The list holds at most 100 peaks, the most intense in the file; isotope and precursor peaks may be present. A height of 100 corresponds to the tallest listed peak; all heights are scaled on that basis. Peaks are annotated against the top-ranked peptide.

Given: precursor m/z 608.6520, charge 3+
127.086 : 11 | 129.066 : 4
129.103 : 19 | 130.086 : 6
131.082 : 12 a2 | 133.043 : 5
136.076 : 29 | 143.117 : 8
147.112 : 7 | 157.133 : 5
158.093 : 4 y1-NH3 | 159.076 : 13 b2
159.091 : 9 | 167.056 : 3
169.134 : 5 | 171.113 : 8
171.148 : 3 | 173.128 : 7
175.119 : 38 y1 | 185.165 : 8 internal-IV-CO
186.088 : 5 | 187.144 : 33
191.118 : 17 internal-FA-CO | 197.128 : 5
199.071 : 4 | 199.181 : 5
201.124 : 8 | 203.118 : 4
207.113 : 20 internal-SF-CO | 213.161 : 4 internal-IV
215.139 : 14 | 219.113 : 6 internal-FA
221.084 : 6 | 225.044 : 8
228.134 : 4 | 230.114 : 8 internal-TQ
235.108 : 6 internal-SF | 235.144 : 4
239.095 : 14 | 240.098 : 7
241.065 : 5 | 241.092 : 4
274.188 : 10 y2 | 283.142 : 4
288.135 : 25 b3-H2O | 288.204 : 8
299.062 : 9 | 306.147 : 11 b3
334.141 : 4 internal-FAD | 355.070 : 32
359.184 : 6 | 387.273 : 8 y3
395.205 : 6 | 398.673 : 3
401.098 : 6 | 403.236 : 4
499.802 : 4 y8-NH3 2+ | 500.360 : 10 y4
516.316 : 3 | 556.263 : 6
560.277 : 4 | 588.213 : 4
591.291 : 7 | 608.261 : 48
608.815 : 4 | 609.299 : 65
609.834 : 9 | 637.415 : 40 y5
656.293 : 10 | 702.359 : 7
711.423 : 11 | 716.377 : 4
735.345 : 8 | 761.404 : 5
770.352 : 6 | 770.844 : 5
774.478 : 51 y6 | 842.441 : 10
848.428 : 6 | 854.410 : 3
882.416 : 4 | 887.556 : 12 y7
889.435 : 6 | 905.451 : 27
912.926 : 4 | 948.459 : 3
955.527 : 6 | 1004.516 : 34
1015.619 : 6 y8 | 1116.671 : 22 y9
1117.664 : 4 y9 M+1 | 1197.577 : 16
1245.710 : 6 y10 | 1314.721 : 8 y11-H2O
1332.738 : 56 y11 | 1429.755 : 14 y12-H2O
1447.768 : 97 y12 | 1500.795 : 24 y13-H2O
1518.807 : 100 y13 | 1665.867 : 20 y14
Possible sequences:
1. ASFADSETQLHHLIVR, probability 99%
Molecular formula: C80H126N24O25 | Precursor mass error: +0.9 ppm | Explained intensity: 50% | Bond coverage: 14 of 15 | Neutral mass: 1822.934 Da | Order not shown by the fragments: A1-S2

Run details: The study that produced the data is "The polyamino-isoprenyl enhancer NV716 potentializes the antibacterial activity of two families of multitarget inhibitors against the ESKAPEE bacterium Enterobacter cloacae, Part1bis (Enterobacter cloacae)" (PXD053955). organism=Enterobacter cloacae. Recorded for this sample: strain: ATCC 23355; material: cell lysate; extract: streptavidin enrichment of click-labelled proteins. Proteins were proteolysed with trypsin. The measurements were made on Q Exactive Plus. Note that fragments of known charge are reported as if singly charged.